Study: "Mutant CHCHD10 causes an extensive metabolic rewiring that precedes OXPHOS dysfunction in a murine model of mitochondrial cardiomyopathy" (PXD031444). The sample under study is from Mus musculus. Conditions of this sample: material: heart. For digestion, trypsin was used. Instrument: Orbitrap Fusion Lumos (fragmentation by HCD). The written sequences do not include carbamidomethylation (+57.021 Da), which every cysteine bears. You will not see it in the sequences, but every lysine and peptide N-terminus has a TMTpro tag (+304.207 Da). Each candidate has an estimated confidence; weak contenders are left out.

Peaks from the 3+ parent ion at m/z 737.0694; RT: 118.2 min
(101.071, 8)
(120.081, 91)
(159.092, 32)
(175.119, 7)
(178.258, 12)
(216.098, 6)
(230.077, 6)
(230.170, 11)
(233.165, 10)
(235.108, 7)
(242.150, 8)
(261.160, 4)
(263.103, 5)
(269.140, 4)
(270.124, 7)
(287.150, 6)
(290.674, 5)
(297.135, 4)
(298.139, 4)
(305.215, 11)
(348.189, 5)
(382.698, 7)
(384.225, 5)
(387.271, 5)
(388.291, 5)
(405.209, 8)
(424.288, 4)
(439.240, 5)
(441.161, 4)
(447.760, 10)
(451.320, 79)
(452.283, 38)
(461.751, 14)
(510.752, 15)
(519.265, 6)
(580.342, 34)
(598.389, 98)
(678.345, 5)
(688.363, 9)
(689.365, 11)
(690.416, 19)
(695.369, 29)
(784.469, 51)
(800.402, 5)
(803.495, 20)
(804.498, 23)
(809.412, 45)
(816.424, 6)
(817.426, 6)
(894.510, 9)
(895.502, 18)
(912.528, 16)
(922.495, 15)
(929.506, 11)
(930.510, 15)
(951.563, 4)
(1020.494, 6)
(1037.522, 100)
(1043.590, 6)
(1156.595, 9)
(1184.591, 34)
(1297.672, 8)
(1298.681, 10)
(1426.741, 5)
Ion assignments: y1+ 451.320, y2+ 598.389, y3+ 784.469, y4+ 912.528, b1+ 452.283, b2+ 580.342, b3+ 695.369, b4+ 809.412, b5+ 922.495, b6+ 1037.522, b7+ 1184.591, b8+ 1297.672, y3-NH3++ 384.225, y4-H2O+ 894.510, y4-NH3+ 895.502, b3-NH3+ 678.345, b6-NH3+ 1020.494, a1+ 424.288, a7+ 1156.595, internal DN 230.077, internal FI-CO 233.165, internal DF-CO 235.108, internal IQ 242.150, internal FI 261.160, internal DF 263.103, imm Q 101.071, imm F 120.081, imm W 159.092, cleaved tag 305.215, b8+ 13C 1298.681
Peptide call: FQDNLDFIQWFK - almost certain
Precursor mass error: -0.0 ppm | Share of listed intensity explained: 73% | Bonds covered: 11 of 11 | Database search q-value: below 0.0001 | Neutral mass: 2208.186 Da | Stretches of unproven order: none